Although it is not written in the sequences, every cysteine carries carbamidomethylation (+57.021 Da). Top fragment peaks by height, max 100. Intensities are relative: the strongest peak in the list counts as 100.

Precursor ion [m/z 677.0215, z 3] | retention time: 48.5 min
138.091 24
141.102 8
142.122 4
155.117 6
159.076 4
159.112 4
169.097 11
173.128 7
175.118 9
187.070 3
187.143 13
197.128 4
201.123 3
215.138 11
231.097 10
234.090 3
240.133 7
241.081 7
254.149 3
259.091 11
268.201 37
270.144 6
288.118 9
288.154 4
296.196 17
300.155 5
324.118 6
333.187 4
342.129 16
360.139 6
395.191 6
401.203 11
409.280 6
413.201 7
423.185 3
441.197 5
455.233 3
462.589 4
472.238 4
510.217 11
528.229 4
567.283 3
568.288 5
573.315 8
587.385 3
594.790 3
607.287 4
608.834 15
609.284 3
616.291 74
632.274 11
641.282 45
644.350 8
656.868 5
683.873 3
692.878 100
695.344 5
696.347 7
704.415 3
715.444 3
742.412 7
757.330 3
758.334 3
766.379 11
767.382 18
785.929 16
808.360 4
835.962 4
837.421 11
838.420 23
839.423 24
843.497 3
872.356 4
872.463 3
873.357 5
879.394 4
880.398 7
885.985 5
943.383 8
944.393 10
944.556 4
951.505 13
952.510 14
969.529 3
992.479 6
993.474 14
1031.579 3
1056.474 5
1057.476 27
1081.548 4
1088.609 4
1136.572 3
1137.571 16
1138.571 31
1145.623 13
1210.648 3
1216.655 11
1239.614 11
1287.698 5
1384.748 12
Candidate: no confident match

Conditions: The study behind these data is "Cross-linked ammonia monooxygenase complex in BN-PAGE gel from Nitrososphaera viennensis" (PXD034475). The sample was sourced from Nitrososphaera viennensis EN76. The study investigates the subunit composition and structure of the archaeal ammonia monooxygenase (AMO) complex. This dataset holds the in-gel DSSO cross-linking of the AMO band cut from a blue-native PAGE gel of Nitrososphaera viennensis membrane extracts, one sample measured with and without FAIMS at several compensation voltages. Recorded for this sample: strain: EN76; material: membrane protein complex (ammonia monooxygenase band); treatment: DSSO cross-linking; medium: freshwater medium with ammonium chloride and pyruvate, continuous culture; extract: DDM membrane extract, BN-PAGE band 7. Peptides were produced with trypsin as the protease. Fragmentation was carried out by HCD, with Q Exactive HF as the instrument.